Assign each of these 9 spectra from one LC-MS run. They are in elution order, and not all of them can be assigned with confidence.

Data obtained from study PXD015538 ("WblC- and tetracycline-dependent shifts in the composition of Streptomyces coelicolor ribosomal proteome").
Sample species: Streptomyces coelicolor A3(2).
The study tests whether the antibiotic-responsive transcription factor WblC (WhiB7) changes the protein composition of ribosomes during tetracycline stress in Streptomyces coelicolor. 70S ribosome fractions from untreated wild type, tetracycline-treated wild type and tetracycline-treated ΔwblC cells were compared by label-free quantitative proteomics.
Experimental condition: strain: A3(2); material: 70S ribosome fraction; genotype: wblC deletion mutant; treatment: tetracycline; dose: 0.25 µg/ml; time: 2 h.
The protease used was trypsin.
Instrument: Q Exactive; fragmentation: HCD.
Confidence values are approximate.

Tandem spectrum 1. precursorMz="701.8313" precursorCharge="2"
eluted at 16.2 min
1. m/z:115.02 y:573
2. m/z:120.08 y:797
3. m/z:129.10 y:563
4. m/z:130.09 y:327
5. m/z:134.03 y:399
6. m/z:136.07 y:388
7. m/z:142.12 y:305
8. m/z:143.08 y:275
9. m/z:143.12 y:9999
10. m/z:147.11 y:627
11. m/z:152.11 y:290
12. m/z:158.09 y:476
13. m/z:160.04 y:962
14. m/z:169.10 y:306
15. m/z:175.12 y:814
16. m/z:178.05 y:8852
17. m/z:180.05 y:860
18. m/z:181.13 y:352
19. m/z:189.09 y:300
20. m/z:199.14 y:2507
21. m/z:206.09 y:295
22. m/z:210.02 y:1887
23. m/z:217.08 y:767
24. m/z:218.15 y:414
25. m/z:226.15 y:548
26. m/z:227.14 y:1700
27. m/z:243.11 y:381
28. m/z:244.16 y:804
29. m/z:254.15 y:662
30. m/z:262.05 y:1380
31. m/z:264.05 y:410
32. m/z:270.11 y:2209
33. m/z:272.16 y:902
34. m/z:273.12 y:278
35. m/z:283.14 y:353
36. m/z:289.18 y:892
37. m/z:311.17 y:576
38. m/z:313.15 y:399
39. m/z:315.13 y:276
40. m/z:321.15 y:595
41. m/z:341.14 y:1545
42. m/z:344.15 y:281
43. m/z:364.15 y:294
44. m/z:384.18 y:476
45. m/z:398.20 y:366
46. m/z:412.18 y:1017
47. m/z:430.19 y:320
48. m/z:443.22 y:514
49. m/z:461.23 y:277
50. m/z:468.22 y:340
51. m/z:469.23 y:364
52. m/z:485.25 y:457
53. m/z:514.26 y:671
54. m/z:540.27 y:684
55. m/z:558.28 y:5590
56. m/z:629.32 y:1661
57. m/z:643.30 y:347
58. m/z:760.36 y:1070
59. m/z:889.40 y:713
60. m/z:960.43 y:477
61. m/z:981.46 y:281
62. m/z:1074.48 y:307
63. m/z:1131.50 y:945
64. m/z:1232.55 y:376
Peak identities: 147.11 [y(1)] | 218.15 [y(2)] | 289.18 [y(3)] | 461.23 [y(5)] | 558.28 [y(6)] | 629.32 [y(7)] | 760.36 [y(8)] | 889.40 [y(9)] | 960.43 [y(10)] | 1074.48 [y(11)] | 1131.50 [y(12)] | 1232.55 [y(13)] | 272.16 [b(2)] | 443.22 [b(4)] | 514.26 [b(5)] | 643.30 [b(6)] | 129.10 [y(1)-18] | 130.09 [y(1)-17] | 540.27 [y(6)-18] | 254.15 [b(2)-18] | 311.17 [b(3)-18] | 143.12 [a(1)] | 244.16 [a(2)] | 143.08 [int. AA] | 169.10 [int. AP] | 243.11 [int. GNA] | 270.11 [int. PGD] | 273.12 [int. TGN] | 315.13 [int. NAE] | 341.14 [int. APGD] | 344.15 [int. TGNA] | 412.18 [int. PGDAA]
Likeliest peptide: (cam)-LTGNAEMAPGDAAK
How sure: 90%
Modified residues: carbamidomethylation on the N-terminus
Calculated monoisotopic mass: 1401.6558 Da
Protein's organism: Streptomyces coelicolor
Order taken from the database: G10-D11

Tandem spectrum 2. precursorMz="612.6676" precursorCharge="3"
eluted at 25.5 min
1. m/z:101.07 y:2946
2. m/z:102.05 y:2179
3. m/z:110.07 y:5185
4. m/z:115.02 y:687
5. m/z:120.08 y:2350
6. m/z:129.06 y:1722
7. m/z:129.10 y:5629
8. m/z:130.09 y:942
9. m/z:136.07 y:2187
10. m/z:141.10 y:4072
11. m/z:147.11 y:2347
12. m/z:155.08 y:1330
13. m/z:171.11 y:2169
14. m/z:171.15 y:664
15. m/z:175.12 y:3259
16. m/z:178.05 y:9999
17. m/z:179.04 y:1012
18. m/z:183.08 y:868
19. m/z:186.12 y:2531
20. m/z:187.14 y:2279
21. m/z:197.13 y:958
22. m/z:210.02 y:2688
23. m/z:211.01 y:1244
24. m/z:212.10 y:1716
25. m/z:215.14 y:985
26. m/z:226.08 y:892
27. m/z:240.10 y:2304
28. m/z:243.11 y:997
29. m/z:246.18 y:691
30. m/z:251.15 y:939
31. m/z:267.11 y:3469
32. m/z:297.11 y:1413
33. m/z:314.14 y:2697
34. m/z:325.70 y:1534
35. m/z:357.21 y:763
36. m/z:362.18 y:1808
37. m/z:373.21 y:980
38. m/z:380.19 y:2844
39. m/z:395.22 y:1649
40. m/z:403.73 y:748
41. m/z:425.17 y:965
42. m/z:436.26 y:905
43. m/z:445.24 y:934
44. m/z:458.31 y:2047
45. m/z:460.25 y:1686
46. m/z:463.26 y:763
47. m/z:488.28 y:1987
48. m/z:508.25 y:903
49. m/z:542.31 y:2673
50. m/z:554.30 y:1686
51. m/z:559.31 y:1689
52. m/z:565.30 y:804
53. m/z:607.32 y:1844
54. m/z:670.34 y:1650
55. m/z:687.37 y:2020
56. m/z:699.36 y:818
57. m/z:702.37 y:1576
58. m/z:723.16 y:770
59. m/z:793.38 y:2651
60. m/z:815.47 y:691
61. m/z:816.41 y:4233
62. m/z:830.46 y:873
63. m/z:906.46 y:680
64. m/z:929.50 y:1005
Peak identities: 147.11 [y(1)] | 246.18 [y(2)] | 488.28 [y(4)] | 559.31 [y(5)] | 687.37 [y(6)] | 816.41 [y(7)] | 929.50 [y(8)] | 186.12 [b(1)] | 436.26 [b(3)] | 565.30 [b(4)] | 403.73 [b(6)^2] | 129.10 [y(1)-18] | 130.09 [y(1)-17] | 357.21 [y(3)-17] | 670.34 [y(6)-17] | 141.10 [b(2)-18^2] | 395.22 [b(6)-17^2] | 445.24 [b(7)-18^2] | 314.14 [int. QAN] | 362.18 [int. IHE-18] | 380.19 [int. IHE] | 508.25 [int. HEIQ] | 101.07 [Q immonium] | 102.05 [E immonium] | 110.07 [H immonium]
Likeliest peptide: (cam)-KIHEIQTIEQANQVK
How sure: 35%
Competing matches: K(cam)IHEIQTIEQANQVK (prob. 25%); KIH(cam)EIQTIEQANQVK (prob. 10%)
The fragments leave the site open.

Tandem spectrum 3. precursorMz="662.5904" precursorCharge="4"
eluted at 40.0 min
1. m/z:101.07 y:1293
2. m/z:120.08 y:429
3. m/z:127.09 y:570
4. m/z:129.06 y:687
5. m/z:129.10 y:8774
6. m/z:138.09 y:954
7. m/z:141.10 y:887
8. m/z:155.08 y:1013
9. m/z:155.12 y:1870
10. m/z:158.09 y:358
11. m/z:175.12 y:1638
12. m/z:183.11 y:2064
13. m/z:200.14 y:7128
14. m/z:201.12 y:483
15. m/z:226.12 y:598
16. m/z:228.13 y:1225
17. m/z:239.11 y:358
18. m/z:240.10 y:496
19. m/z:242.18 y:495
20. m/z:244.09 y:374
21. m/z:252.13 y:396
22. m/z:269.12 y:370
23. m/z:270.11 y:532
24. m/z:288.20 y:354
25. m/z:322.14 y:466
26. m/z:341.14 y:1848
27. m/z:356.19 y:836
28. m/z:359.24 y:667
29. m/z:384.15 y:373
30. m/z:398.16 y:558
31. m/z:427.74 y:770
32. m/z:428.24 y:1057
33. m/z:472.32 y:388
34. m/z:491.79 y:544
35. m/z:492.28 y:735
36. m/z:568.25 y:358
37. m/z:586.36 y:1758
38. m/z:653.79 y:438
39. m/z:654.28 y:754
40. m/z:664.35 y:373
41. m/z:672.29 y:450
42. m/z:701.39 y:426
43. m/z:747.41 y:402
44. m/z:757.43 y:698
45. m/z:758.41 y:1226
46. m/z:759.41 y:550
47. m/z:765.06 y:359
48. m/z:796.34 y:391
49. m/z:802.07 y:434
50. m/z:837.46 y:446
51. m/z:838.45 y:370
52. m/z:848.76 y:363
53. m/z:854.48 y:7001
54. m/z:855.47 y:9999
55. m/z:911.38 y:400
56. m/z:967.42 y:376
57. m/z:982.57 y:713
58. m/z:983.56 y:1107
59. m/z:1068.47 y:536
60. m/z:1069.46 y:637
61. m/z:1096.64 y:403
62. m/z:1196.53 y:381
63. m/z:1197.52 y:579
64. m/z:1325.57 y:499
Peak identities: 175.12 [y(1)] | 288.20 [y(2)] | 359.24 [y(3)] | 472.32 [y(4)] | 586.36 [y(5)] | 701.39 [y(6)] | 758.41 [y(7)] | 855.47 [y(8)] | 428.24 [y(8)^2] | 983.56 [y(9)] | 492.28 [y(9)^2] | 1096.64 [y(10)] | 747.41 [y(15)^2] | 228.13 [b(2)] | 356.19 [b(3)] | 158.09 [y(1)-17] | 838.45 [y(8)-17] | 200.14 [a(2)] | 127.09 [int. GP-28] | 129.06 [int. GA] | 155.08 [int. GP] | 226.12 [int. PGA] | 242.18 [int. IK] | 244.09 [int. EN] | 269.12 [int. NGP] | 270.11 [int. PGN(deam)] | 341.14 [int. PGAD] | 384.15 [int. PGN(deam)N] | 398.16 [int. ENGP] | 101.07 [Q immonium]
Likeliest peptide: NLQQGDRVENGPGADIKPGN(deam)NLALR
How sure: 90%
Modified residues: deamidation on N20
Calculated monoisotopic mass: 2646.3474 Da
Protein's organism: Streptomyces coelicolor
Order taken from the database: N1-L2, Q4-N10, G11-D15

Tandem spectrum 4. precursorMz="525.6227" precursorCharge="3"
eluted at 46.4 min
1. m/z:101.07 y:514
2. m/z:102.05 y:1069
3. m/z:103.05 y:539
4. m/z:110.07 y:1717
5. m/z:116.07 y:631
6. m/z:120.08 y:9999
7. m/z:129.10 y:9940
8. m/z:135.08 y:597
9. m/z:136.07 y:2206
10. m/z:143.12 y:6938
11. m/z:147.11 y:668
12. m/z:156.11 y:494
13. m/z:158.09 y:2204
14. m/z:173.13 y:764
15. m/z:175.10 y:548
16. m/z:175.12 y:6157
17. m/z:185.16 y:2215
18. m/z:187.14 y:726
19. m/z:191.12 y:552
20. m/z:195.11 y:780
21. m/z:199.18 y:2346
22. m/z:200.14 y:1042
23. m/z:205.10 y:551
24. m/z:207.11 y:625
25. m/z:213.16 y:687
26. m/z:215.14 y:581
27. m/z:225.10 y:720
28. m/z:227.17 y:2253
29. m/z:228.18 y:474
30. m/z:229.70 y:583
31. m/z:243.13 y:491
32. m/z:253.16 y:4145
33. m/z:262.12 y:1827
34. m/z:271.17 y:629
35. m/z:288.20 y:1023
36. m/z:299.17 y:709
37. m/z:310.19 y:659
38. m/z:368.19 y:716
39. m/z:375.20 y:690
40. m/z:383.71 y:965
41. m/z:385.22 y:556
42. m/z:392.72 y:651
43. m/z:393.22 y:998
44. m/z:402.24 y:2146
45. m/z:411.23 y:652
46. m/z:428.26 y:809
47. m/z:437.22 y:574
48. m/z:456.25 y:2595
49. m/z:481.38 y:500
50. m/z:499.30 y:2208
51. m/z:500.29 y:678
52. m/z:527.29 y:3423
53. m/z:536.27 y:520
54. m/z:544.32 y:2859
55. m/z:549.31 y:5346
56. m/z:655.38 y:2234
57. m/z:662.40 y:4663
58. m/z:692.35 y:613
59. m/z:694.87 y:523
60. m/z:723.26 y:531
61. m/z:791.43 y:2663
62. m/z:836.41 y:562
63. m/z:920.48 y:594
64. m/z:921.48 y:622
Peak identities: 175.12 [y(1)] | 288.20 [y(2)] | 402.24 [y(3)] | 549.31 [y(4)] | 662.40 [y(5)] | 791.43 [y(6)] | 920.48 [y(7)] | 456.25 [b(3)] | 527.29 [b(4)] | 655.38 [b(5)] | 392.72 [b(6)^2] | 158.09 [y(1)-17] | 271.17 [y(2)-17] | 385.22 [y(3)-17] | 310.19 [b(2)-17] | 383.71 [b(6)-18^2] | 143.12 [a(1)] | 428.26 [a(3)] | 499.30 [a(4)] | 200.14 [int. AK] | 215.14 [int. EL-28] | 243.13 [int. EL] | 262.12 [int. FN] | 375.20 [int. LFN] | 102.05 [E immonium] | 120.08 [F immonium] | 921.48 [y(7) M+1]
Likeliest peptide: (cam)-LREAKEELFNLR
How sure: 70%

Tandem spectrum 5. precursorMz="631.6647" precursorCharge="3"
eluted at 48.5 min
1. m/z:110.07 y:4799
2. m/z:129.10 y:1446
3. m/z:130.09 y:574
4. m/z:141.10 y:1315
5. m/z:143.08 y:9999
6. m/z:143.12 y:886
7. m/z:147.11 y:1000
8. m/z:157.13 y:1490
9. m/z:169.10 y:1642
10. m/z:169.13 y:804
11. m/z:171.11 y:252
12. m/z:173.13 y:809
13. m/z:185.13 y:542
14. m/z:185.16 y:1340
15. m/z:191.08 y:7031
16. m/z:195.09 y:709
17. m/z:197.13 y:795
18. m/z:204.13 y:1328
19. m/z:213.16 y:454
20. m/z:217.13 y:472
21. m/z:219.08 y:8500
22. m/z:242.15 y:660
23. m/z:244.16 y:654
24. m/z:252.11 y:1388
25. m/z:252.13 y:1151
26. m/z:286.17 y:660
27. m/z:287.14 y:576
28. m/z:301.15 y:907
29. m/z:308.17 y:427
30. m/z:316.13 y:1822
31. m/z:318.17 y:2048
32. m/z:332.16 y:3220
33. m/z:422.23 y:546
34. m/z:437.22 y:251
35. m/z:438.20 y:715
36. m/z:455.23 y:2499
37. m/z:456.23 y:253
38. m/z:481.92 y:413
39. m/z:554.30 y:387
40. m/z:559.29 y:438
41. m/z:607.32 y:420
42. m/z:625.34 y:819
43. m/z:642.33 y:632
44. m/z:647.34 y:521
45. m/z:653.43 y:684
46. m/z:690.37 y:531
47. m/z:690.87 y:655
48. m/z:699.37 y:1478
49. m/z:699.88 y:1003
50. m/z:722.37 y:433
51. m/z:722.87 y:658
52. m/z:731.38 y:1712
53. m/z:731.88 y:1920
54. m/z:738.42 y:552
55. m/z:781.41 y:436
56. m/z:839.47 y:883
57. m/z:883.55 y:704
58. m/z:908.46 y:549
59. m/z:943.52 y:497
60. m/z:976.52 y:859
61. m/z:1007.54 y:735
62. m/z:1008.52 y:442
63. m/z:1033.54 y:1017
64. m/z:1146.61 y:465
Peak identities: 147.11 [y(1)] | 204.13 [y(2)] | 318.17 [y(3)] | 455.23 [y(4)] | 554.30 [y(5)] | 625.34 [y(6)] | 738.42 [y(7)] | 839.47 [y(8)] | 976.52 [y(9)] | 1033.54 [y(10)] | 647.34 [y(12)^2] | 731.38 [y(14)^2] | 219.08 [b(2)] | 332.16 [b(3)] | 129.10 [y(1)-18] | 130.09 [y(1)-17] | 301.15 [y(3)-17] | 437.22 [y(4)-18] | 438.20 [y(4)-17] | 722.37 [y(14)-18^2] | 722.87 [y(14)-17^2] | 191.08 [a(2)] | 141.10 [int. PA-28] | 143.12 [int. LG-28] | 157.13 [int. IA-28] | 169.10 [int. PA] | 169.13 [int. VP-28] | 171.11 [int. LG] | 185.13 [int. IA] | 185.16 [int. IV-28] | 195.09 [int. GH] | 197.13 [int. VP] | 213.16 [int. IV] | 252.11 [int. HN] | 286.17 [int. TIA] | 308.17 [int. LGH] | 316.13 [int. PAM(ox)] | 110.07 [H immonium] | 731.88 [y(14)^2 M+1]
Likeliest peptide: SMIVPAM(ox)LGHTIAVHNGK isolated at M+1
How sure: 99%
Modified residues: oxidation on M7
Calculated monoisotopic mass: 1890.9808 Da
Protein's organism: Streptomyces coelicolor
Order taken from the database: S1-M2, P5-A6, M7-L8

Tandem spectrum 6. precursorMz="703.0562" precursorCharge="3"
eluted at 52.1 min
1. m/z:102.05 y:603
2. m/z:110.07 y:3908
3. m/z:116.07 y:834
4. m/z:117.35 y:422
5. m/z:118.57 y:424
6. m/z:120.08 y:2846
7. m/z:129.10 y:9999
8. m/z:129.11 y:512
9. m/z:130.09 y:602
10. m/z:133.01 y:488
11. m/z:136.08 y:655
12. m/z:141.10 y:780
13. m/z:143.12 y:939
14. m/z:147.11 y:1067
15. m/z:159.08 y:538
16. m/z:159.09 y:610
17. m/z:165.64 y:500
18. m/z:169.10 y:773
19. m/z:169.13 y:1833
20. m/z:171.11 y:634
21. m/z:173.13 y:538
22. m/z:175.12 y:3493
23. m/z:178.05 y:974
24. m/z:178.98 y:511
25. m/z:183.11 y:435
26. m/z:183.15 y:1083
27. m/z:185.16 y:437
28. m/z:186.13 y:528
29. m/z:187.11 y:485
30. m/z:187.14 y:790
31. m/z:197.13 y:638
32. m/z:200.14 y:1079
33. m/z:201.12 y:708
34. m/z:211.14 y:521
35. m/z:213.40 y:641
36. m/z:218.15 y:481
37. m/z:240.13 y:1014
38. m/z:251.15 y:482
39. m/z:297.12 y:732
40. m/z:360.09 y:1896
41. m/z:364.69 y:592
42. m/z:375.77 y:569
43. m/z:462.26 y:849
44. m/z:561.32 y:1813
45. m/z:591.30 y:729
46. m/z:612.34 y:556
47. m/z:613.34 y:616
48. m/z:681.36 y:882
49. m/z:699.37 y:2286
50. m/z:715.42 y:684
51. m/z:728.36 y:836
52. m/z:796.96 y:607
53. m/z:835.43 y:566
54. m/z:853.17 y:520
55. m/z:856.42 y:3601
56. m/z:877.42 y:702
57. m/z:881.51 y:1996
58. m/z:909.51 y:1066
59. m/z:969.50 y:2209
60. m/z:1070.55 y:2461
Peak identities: 175.12 [y(1)] | 462.26 [y(4)] | 591.30 [y(5)] | 728.36 [y(6)] | 364.69 [y(6)^2] | 856.42 [y(8)] | 969.50 [y(9)] | 1070.55 [y(10)] | 612.34 [b(5)] | 699.37 [b(6)] | 909.51 [b(8)] | 681.36 [b(6)-18] | 881.51 [a(8)] | 102.05 [E immonium] | 110.07 [H immonium]
Likeliest peptide: (carb)-RIELGSPIKTLGAHETSVR
How sure: 70%

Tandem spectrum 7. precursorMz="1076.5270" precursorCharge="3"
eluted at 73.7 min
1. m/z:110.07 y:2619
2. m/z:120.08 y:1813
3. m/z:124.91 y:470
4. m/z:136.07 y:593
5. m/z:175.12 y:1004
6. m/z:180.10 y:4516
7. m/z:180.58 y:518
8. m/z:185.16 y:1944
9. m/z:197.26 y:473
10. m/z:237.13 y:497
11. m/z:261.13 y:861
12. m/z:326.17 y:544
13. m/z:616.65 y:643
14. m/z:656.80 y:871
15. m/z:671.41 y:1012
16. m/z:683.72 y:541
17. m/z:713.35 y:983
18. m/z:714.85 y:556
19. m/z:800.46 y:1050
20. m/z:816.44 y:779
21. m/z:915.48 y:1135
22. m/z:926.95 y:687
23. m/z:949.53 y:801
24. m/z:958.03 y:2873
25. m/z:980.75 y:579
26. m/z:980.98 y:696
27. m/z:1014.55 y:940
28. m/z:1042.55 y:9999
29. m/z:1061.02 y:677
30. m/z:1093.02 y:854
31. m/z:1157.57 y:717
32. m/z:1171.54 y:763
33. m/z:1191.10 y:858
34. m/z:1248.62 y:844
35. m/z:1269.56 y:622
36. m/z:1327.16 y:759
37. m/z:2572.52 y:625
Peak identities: 175.12 [y(1)] | 816.44 [y(8)] | 1042.55 [y(10)] | 1157.57 [y(11)] | 261.13 [b(2)] | 656.80 [b(12)^2] | 713.35 [b(13)^2] | 1093.02 [b(21)^2] | 714.85 [y(14)-18^2] | 326.17 [b(3)-64] | 110.07 [H immonium] | 120.08 [F immonium]
Likeliest peptide: LM(ox)EDAGVDATRHIIQGGAAFDPEVAEITGAR isolated at M+1
How sure: 40%
Competing matches: LM(ox)EDAGVDATRHIIQ(deam)GGAAFDPEVAEITGAR (prob. 20%)
The 1 Da shift has two readings: isotope or deamidation.

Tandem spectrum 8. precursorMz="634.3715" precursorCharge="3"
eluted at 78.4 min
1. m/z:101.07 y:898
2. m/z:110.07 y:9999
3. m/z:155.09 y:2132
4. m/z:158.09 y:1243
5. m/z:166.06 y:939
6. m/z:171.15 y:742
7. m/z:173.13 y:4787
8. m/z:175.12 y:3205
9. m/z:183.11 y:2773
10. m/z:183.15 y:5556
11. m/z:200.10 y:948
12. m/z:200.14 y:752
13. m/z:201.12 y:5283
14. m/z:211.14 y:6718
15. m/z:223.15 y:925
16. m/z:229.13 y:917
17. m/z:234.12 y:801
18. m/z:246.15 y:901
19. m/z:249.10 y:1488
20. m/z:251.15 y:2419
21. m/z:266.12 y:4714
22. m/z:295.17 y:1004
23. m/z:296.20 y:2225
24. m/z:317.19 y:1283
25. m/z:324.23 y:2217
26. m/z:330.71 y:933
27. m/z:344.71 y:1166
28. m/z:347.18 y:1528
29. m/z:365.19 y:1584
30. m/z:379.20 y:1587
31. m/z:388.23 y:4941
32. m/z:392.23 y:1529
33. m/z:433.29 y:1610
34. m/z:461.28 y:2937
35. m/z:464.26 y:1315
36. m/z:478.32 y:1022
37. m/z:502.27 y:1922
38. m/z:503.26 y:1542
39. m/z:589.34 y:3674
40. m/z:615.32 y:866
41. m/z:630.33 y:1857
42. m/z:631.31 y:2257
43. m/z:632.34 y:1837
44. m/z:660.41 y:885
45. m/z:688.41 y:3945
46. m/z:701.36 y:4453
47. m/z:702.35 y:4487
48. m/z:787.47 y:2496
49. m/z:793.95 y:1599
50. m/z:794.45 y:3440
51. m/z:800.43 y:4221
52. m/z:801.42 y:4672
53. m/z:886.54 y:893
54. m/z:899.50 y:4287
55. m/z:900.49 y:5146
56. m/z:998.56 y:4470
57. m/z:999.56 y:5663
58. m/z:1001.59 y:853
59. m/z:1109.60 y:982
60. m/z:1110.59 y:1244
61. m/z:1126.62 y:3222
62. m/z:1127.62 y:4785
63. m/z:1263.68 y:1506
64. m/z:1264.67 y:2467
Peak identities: 175.12 [y(1)] | 246.15 [y(2)] | 317.19 [y(3)] | 388.23 [y(4)] | 502.27 [y(5)] | 630.33 [y(6)] | 701.36 [y(7)] | 800.43 [y(8)] | 899.50 [y(9)] | 998.56 [y(10)] | 1126.62 [y(11)] | 1263.68 [y(12)] | 632.34 [y(12)^2] | 793.95 [y(15)^2] | 201.12 [b(2)] | 158.09 [y(1)-17] | 229.13 [y(2)-17] | 1109.60 [y(11)-17] | 183.11 [b(2)-18] | 296.20 [b(3)-18] | 173.13 [a(2)] | 183.15 [int. IP-28] | 200.10 [int. AQ] | 211.14 [int. IP] | 223.15 [int. IH-28] | 251.15 [int. IH] | 266.12 [int. HQ] | 324.23 [int. IPL] | 365.19 [int. HQV] | 379.20 [int. IHQ] | 461.28 [int. PLIH] | 464.26 [int. HQVV] | 589.34 [int. PLIHQ] | 688.41 [int. PLIHQV] | 101.07 [Q immonium] | 110.07 [H immonium] | 794.45 [y(15)^2 M+1] | 1110.59 [y(11)-17 M+1]
Likeliest peptide: ISIPLIHQVVVAQNAAAR isolated at M+1
How sure: 90%
Modified residues: none
Calculated monoisotopic mass: 1899.1054 Da
Protein's organism: Streptomyces coelicolor
Order taken from the database: I1-S2, P4-I6

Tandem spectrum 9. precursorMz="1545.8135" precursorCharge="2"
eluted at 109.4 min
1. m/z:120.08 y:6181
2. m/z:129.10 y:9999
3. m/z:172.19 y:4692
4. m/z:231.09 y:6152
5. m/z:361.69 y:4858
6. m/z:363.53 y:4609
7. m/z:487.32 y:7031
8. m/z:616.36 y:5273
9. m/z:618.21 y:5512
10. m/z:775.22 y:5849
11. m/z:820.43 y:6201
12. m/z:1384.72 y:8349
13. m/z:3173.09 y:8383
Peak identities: 487.32 [y(5)] | 616.36 [y(6)] | 1384.72 [y(14)] | 231.09 [b(2)] | 129.10 [y(1)-18] | 120.08 [F immonium]
Likeliest peptide: TEFQVVNLDKLAALYPEGGEVTVEGLVAK isolated at M+1
How sure: 50%
Competing matches: TEFQVVN(deam)LDKLAALYPEGGEVTVEGLVAK (prob. 5%)
The 1 Da shift has two readings: isotope or deamidation.